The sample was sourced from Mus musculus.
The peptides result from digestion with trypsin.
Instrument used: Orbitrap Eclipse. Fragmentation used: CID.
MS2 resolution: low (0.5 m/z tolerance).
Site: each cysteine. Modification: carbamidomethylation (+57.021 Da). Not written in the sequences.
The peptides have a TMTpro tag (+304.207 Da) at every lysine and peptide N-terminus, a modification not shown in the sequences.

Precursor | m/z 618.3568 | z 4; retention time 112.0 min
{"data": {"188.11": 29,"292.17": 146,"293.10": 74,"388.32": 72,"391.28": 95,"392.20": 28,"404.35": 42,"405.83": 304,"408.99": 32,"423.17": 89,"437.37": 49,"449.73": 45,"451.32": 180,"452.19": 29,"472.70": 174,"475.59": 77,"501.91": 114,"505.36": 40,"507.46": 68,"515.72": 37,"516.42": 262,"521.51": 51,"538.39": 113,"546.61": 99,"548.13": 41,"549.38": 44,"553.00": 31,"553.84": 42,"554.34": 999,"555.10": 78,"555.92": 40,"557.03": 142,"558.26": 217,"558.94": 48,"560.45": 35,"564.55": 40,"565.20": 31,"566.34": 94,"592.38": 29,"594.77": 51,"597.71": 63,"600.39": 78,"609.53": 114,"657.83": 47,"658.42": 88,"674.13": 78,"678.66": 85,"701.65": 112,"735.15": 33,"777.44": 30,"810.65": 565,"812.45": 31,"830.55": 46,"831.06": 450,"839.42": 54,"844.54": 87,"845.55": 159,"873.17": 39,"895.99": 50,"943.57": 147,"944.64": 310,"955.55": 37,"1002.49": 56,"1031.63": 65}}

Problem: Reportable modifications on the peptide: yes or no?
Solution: Negative.

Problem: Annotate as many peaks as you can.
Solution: a1 at 391.28, y4^2+ at 405.83, y1 at 451.32, y1 13C at 452.19, b5^2+ at 501.91, b6^2+ at 558.26, y2 at 566.34, y6^2+ at 678.66, y7^2+ at 735.15, y4 at 810.65, b8^2+ at 831.06, b5 at 1002.49

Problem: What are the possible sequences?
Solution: NCFFEIIKPFDK
Estimated confidence: 98%

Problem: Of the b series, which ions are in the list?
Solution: b5, b6 and b8.

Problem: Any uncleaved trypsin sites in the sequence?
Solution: Count: 0.